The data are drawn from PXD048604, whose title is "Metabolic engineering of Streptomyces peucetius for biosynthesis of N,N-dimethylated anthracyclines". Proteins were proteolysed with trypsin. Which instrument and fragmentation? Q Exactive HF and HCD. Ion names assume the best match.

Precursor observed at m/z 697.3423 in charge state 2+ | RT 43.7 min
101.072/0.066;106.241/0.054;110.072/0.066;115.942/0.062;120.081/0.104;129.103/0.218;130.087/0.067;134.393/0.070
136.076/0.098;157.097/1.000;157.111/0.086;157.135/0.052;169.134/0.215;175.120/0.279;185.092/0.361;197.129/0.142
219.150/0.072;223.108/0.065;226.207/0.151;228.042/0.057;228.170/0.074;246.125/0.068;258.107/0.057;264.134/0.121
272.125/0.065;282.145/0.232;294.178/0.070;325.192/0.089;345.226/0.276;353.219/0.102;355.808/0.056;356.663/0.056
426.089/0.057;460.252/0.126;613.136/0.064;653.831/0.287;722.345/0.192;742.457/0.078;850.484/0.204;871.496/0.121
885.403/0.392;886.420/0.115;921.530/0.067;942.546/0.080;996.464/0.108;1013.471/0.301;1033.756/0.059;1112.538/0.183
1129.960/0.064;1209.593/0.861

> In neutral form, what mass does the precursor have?
It is 1392.670 Da, since (m/z − 1.00728) × 2 gives that value.

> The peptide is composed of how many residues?
It contains 12 residues.

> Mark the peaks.
175.120 y1 +R
345.226 y3 +VA
460.252 y4 +D
722.345 y6 +FD
885.403 y7 +Y
1013.471 y8 +Q
1112.538 y9 +V
1209.593 y10 +P
653.831 y11++ +P
185.092 b2 +SP
282.145 b3 +P
264.134 b3-H2O
157.097 a2
169.134 PV-CO internal
197.129 PV internal
101.072 Imm-Q
120.081 Imm-F
136.076 Imm-Y

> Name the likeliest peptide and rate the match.
* SPPVQYFDDVAR | 0.99

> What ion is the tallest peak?
The ion a2 gives the peak at m/z 157.097; it corresponds to the first 2 residues (SP), charge 1+, minus CO.

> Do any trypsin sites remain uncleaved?
No, none.